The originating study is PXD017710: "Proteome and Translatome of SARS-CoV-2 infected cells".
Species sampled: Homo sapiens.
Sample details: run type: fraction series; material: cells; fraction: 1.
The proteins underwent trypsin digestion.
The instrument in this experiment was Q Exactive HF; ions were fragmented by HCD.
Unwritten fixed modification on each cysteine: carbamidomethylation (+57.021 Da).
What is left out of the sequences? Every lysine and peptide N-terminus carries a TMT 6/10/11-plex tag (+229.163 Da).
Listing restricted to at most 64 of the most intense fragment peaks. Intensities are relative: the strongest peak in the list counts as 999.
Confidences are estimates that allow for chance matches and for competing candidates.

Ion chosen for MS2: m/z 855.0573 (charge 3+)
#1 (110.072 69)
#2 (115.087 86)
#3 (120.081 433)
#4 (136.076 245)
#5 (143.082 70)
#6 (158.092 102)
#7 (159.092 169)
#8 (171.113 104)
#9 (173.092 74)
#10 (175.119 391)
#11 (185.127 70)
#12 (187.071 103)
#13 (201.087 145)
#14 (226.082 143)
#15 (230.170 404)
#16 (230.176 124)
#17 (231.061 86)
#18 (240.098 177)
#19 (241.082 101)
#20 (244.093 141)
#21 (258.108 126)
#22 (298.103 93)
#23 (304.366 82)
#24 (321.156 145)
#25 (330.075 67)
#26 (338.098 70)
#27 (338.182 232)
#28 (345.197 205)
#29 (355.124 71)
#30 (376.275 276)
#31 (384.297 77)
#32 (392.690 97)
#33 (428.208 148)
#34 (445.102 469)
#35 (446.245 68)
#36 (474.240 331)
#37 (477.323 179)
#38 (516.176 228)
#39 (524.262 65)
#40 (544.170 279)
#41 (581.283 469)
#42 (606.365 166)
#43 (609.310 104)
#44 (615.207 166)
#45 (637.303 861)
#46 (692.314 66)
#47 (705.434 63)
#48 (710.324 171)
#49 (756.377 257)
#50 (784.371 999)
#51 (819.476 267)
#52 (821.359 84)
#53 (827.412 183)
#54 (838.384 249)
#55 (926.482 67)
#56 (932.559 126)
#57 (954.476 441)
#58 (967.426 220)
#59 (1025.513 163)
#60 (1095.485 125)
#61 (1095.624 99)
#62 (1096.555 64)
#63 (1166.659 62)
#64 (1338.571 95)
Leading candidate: DEYFAVAAENEQEQEGWYR (almost certain, 99%)
Formula: C111[13C]4H160N27[15N]O39
Cleavages seen: 16 of 18
Organism: Homo sapiens
Neutral mass: 2562.150 Da
Order not shown by the fragments: A5-V6, N10-E11
Marked peaks:
#1 (110.072 69) ?
#2 (115.087 86) internal AA-CO
#3 (120.081 433) imm F
#4 (136.076 245) imm Y
#5 (143.082 70) internal AA
#6 (158.092 102) y1-NH3
#7 (159.092 169) imm W
#8 (171.113 104) internal AV
#9 (173.092 74) internal AE-CO
#10 (175.119 391) y1
#11 (185.127 70) ?
#12 (187.071 103) internal EG
#13 (201.087 145) internal AE
#14 (226.082 143) internal EN-H2O
#15 (230.170 404) tag ion
#16 (230.176 124) ?
#17 (231.061 86) ?
#18 (240.098 177) internal EQ-H2O
#19 (241.082 101) ?
#20 (244.093 141) internal EN
#21 (258.108 126) internal EQ
#22 (298.103 93) ?
#23 (304.366 82) ?
#24 (321.156 145) y2-NH3
#25 (330.075 67) ?
#26 (338.098 70) ?
#27 (338.182 232) y2
#28 (345.197 205) b1
#29 (355.124 71) ?
#30 (376.275 276) ?
#31 (384.297 77) ?
#32 (392.690 97) ?
#33 (428.208 148) ?
#34 (445.102 469) ?
#35 (446.245 68) a2
#36 (474.240 331) b2
#37 (477.323 179) ?
#38 (516.176 228) ?
#39 (524.262 65) y3
#40 (544.170 279) ?
#41 (581.283 469) y4
#42 (606.365 166) ?
#43 (609.310 104) a3
#44 (615.207 166) ?
#45 (637.303 861) b3
#46 (692.314 66) y5-H2O
#47 (705.434 63) ?
#48 (710.324 171) y5
#49 (756.377 257) a4
#50 (784.371 999) b4
#51 (819.476 267) ?
#52 (821.359 84) y6-NH3
#53 (827.412 183) ?
#54 (838.384 249) y6
#55 (926.482 67) a6
#56 (932.559 126) ?
#57 (954.476 441) b6
#58 (967.426 220) y7
#59 (1025.513 163) b7
#60 (1095.485 125) y8
#61 (1095.624 99) ?
#62 (1096.555 64) b8
#63 (1166.659 62) ?
#64 (1338.571 95) y10